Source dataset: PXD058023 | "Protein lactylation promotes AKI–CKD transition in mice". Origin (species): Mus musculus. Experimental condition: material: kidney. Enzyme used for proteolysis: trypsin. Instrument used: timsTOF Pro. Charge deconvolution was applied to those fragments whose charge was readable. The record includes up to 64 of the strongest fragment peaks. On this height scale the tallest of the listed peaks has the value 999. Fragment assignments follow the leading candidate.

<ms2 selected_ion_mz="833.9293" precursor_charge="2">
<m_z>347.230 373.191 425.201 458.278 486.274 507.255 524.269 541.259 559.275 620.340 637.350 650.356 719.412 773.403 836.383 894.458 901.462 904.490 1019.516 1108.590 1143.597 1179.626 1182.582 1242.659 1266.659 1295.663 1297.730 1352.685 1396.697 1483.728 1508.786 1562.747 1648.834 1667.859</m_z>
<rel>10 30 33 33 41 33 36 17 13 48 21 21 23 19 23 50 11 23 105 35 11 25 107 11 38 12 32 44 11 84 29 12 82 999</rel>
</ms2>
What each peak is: y3 (425.201), y4 (524.269), y5 (637.350), y7 (894.458), y8 (1108.590), y9 (1179.626), y10 (1266.659), y12 (1508.786), b6 (559.275), b7 (773.403), b8 (901.462), b10 (1143.597), b11 (1242.659), b6-H2O (541.259)
First choice: ASLESAK[hydroxyisobutyryl]QELVDYK (90%)
Mods: hydroxyisobutyrylation on K7
Calculated mass: 1665.8461 Da
Intensity explained: 16%
Bond coverage: 9 of 13
Organism: Mus musculus
Stretches of unproven order: A1-S2, L3-E4, D12-K14